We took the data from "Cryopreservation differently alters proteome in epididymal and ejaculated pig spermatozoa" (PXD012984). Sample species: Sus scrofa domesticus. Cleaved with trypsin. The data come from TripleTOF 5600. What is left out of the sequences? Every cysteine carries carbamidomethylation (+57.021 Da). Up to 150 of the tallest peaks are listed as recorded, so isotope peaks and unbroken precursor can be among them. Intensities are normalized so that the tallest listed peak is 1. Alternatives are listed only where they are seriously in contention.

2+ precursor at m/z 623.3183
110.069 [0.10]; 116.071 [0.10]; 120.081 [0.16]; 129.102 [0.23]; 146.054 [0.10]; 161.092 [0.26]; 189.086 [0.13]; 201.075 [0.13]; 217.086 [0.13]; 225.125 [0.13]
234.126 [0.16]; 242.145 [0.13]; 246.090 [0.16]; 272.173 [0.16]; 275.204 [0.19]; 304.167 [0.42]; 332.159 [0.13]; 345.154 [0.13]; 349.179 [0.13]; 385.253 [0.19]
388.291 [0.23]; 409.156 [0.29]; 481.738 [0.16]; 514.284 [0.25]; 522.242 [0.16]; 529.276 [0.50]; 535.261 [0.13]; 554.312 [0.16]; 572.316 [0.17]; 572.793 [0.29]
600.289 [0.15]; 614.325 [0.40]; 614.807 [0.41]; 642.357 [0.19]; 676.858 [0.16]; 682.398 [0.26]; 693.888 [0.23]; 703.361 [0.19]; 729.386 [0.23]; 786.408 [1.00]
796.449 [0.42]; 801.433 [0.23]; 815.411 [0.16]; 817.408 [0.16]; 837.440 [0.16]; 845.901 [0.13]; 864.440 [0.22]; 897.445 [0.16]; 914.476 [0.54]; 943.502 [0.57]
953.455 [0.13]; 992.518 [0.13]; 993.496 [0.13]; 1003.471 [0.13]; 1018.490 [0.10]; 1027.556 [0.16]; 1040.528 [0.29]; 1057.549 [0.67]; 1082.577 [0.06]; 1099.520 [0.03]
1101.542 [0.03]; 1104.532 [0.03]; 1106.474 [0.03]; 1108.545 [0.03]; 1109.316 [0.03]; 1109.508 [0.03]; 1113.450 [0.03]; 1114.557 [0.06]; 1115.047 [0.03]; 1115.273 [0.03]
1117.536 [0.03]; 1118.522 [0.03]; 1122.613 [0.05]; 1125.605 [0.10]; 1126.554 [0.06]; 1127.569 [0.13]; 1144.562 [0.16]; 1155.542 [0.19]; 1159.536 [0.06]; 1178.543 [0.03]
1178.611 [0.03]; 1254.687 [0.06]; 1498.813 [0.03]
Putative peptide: TSNFNMYLKK
Match probability: 99%
Competing matches: -
Molecular formula: C56H88N14O16S
Mass error: -0.2 ppm
Intensity explained: 30%
Cleavages seen: 7 of 9
Measured neutral mass: 1244.622 Da
Explained peaks: 120.081: imm F, 129.102: y1-H2O+, 161.092: a2+, 189.086: b2+, 275.204: y2+, 388.291: y3+, 529.276: y8++, 572.793: y9++, 614.807: p-NH3++, 682.398: y5+, 943.502: y7+, 1040.528: y8-NH3+, 1057.549: y8+, 1099.520: b9+, 1126.554: y9-H2O+, 1144.562: y9+